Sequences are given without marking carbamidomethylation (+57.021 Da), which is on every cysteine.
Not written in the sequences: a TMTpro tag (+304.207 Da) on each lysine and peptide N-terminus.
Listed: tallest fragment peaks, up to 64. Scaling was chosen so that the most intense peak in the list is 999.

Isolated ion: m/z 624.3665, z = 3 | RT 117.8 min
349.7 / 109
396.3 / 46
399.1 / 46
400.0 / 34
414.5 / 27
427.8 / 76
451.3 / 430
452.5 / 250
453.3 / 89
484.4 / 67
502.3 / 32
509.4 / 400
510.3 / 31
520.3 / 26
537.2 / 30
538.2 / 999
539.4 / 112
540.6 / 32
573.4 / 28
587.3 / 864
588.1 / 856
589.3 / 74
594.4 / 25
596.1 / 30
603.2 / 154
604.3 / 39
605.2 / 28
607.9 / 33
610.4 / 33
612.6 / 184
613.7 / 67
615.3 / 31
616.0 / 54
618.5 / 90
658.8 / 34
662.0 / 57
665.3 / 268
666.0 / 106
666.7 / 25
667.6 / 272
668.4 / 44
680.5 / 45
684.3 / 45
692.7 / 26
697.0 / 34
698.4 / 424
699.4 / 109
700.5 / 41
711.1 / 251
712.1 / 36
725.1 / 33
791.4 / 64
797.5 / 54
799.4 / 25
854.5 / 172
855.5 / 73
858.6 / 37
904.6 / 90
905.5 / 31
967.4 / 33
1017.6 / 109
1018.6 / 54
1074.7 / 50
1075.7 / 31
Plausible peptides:
1. SQTGILLGVCSK (almost certain)
Elemental formula: C69[13C]14H145N17[15N]4O24S
Monoisotopic mass: 1870.0843 Da
Mass error: -3.5 ppm
Cleavages seen: 6 of 11
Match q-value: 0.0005
Protein match: Tyrosine-protein phosphatase non-receptor type 13 (PTPN13, Q12923)
Location: 789-800
Measured neutral mass: 1870.078 Da
Assigned peaks: y1 (451.3) | y3 (698.4) | y3²⁺ (349.7) | y4 (797.5) | y5 (854.5) | y6²⁺ (484.4) | b5 (791.4) | b6 (904.6) | b7 (1017.6) | b7²⁺ (509.4) | b8 (1074.7) | b8²⁺ (538.2) | b9²⁺ (587.3) | b11²⁺ (711.1) | b2-H2O (502.3) | b10²⁺ or y10-H2O²⁺ (667.6) | precursor-H2O³⁺ (618.5) | y3 13C (699.4) | y5 13C (855.5) | b6 13C (905.5) | b7 13C (1018.6) | b8 13C (1075.7)

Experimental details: Species of origin: Homo sapiens. The proteins had been digested by trypsin. Instrument: Orbitrap Fusion; fragmentation: CID. Fragments were measured at unit resolution, so match them within 0.5 m/z.